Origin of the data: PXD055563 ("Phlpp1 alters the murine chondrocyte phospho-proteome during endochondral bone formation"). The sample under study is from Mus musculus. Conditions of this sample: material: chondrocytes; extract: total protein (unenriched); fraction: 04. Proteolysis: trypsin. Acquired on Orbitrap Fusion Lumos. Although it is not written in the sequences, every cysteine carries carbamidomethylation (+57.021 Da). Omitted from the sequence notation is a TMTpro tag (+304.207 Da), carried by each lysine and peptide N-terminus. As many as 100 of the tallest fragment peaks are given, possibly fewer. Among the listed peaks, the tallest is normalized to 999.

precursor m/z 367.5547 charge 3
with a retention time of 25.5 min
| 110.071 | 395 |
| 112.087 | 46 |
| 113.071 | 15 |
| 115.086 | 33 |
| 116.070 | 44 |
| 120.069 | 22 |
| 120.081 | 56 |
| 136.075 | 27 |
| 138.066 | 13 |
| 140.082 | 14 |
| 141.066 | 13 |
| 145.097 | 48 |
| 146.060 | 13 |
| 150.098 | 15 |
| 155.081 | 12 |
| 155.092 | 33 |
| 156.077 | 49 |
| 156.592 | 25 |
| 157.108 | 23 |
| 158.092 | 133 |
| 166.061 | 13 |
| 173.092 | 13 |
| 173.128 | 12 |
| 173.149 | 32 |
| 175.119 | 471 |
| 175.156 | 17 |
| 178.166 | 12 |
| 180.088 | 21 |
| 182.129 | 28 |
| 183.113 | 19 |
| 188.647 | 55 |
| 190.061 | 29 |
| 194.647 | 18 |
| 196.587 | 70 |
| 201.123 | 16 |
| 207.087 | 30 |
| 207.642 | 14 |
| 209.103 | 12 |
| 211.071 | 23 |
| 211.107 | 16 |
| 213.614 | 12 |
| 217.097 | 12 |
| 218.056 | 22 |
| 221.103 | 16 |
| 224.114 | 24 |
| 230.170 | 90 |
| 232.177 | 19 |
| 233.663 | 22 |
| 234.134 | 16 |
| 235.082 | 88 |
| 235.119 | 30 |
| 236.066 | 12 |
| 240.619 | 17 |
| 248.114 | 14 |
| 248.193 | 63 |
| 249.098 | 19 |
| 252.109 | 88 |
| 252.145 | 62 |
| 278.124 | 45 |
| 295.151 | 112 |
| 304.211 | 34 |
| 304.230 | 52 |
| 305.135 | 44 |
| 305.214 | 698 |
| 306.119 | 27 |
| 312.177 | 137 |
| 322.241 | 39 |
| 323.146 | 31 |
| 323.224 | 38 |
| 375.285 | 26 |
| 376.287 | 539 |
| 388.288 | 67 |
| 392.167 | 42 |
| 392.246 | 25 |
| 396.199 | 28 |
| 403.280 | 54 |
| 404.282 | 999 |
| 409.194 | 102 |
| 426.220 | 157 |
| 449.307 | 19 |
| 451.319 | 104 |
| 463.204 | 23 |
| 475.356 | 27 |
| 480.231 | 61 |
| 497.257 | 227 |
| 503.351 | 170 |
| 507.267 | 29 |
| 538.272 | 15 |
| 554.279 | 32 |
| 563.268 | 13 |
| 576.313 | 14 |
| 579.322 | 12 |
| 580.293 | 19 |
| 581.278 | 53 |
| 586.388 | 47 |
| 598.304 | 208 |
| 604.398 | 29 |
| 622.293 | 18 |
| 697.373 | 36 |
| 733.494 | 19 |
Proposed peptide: VVTANHR
Reliability: confident
Bonds covered: 6 of 6
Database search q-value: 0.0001
Taxon: Mus musculus
Precursor neutral mass: 1099.642 Da
Explained peaks: [(110.071, "Imm-H"), (112.087, "Imm-R-NH3"), (145.097, "internal TA-CO"), (155.081, "internal TA-H2O"), (156.592, "y(2)++"), (157.108, "y(1)-H2O"), (158.092, "y(1)-NH3"), (173.092, "internal TA"), (173.128, "internal VT-CO"), (175.119, "y(1)"), (183.113, "internal VT-H2O"), (201.123, "internal VT"), (213.614, "y(3)++"), (224.114, "internal NH-CO"), (240.619, "y(4)-NH3++"), (252.109, "internal NH"), (295.151, "y(2)-NH3"), (305.214, "whole tag"), (312.177, "y(2)"), (323.146, "internal ANH"), (376.287, "a(1)"), (404.282, "b(1)"), (409.194, "y(3)-NH3"), (426.220, "y(3)"), (475.356, "a(2)"), (480.231, "y(4)-NH3"), (497.257, "y(4)"), (503.351, "b(2)"), (580.293, "y(5)-H2O"), (581.278, "y(5)-NH3"), (586.388, "b(3)-H2O"), (598.304, "y(5)"), (604.398, "b(3)"), (697.373, "y(6)")]